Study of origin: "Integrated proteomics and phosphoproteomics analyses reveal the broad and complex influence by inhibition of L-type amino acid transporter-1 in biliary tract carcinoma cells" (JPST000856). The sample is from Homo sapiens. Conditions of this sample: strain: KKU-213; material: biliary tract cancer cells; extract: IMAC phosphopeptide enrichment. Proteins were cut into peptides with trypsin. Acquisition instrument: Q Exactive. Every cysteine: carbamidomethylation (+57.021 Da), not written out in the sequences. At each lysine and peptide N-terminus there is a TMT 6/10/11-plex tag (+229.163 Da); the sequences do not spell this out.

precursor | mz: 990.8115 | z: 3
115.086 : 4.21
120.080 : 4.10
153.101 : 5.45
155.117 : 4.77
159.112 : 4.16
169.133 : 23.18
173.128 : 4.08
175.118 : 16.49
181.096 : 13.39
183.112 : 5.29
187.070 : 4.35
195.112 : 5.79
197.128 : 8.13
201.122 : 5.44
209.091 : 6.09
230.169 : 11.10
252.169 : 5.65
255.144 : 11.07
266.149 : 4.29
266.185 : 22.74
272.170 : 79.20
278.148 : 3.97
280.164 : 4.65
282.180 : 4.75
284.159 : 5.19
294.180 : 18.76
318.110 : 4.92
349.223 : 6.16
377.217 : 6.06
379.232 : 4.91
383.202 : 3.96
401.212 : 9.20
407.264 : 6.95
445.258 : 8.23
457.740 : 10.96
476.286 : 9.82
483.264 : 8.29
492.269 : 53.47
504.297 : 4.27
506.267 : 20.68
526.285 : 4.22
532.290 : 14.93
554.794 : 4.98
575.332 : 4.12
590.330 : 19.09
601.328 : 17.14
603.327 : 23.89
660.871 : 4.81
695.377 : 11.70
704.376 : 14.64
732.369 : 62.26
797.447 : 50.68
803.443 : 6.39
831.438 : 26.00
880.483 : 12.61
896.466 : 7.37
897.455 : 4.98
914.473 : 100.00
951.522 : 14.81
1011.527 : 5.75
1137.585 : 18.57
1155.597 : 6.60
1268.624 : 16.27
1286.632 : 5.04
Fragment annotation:
mz,ion
175.118,y1
272.170,y2
401.212,y3
601.328,y5
797.447,y7
445.258,b2
532.290,b3
603.327,b4
732.369,b5
831.438,b6
255.144,y2-17
383.202,y3-18
880.483,y8-98
951.522,y9-98
1137.585,y11-98
1268.624,y12-98
914.473,b7-98
1011.527,b8-98
504.297,a3
575.332,a4
704.376,a5
803.443,a6
169.133,int(PV-28)
173.128,int(LS-28)
183.112,int(LS-18)
187.070,int(GE)
195.112,int(PP)
197.128,int(PV)
201.122,int(LS)
266.149,int(PVS-18)
284.159,int(PVS)
294.180,int(PPV)
318.110,int(MGE)
407.264,int(PPVL)
526.285,int(PVSIE)
230.169,cleaved tag
Assignment: TNSAEVT[Phospho]PPVLSVMGEAT[Phospho]PVSIEPR (high)
Modified residues: phosphorylation on T7 and phosphorylation on T18 | Formula: C119[13C]4H207N30[15N]O47P2S | Error: +2.2 ppm | Matched intensity: 70% | Bonds covered: 10 of 24 | Precursor neutral mass: 2969.413 Da | Residues the ladder does not order: T1-N2, T7-T18, P19-V20, S21-I22